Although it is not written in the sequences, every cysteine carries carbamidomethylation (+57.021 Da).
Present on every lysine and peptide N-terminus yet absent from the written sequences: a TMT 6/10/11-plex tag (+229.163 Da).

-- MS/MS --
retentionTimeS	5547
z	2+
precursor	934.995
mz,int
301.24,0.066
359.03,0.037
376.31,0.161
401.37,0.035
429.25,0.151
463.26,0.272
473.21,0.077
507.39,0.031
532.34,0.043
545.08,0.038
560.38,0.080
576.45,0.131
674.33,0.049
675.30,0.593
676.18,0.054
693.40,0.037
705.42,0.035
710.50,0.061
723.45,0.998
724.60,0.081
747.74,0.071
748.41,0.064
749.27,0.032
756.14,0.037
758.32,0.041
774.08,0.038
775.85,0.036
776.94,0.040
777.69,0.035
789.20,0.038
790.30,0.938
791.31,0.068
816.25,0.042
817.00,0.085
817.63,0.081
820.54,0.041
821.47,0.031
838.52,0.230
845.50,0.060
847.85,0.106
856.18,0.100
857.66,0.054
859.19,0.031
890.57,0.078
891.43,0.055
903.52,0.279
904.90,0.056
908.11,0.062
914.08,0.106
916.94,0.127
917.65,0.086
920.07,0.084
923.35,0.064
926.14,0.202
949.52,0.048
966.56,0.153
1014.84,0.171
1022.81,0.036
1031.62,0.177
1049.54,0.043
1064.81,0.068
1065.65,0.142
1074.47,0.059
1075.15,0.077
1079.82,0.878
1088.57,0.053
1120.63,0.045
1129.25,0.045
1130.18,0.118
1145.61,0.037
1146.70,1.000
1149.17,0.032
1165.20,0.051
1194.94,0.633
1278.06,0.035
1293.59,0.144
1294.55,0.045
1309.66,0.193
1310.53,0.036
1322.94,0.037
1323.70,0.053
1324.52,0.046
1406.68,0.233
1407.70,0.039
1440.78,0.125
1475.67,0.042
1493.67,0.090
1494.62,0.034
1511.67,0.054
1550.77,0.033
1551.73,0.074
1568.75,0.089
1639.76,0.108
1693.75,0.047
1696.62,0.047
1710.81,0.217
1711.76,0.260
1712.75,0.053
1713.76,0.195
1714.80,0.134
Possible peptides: {"AQMDDLQDFLSK": "firm"}
Modified residues: only the fixed ones | Elemental formula: C76[13C]8H135N17[15N]2O26S | Intensity explained: 61% | Bond coverage: 11 of 11 | Protein: Inter-alpha-trypsin inhibitor heavy chain H2 (ITIH2, P19823) | Neutral mass: 1867.975 Da | Cleavage: one end was not made by the enzyme | Residues whose order the peaks leave open: none
Annotated peaks: [(376.31, "y1"), (463.26, "y2"), (576.45, "y3"), (723.45, "y4"), (838.52, "y5"), (966.56, "y6"), (1079.82, "y7"), (1309.66, "y9"), (1440.78, "y10"), (1568.75, "y11"), (301.24, "b1"), (429.25, "b2"), (560.38, "b3"), (675.30, "b4"), (790.30, "b5"), (903.52, "b6"), (1031.62, "b7"), (1146.70, "b8"), (1293.59, "b9"), (1406.68, "b10"), (1493.67, "b11"), (705.42, "y4-18"), (820.54, "y5-18"), (949.52, "y6-17"), (1550.77, "y11-18"), (1551.73, "y11-17"), (1475.67, "b11-18"), (401.37, "a2"), (532.34, "a3"), (926.14, "precursor-18(2+)"), (676.18, "b4 isotope"), (724.60, "y4 isotope"), (791.31, "b5 isotope"), (1294.55, "b9 isotope"), (1310.53, "y9 isotope"), (1407.70, "b10 isotope"), (1494.62, "b11 isotope")]

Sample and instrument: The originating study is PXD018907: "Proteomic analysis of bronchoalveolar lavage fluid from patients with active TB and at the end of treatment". Sample: Homo sapiens. BALF supernatant filtered, concentrated, albumin/IgG depleted, acetone precipitated, FASP trypsin digestion, TMT 10-plex labelling, pooled, C18 StageTip high-pH fractionation (10 fractions); nanoLC C18, Orbitrap Fusion Lumos, positive DDA SPS-MS3. Sample details: material: bronchoalveolar lavage fluid supernatant; mixed groups: active TB pretreatment and end of treatment in one TMT set; extract: albumin and IgG depleted, C18 StageTip fractionated peptides; fraction: fraction 6. The protease here was trypsin. Data were collected with CID fragmentation on Orbitrap Fusion Lumos. Fragment tolerance: 0.5 m/z.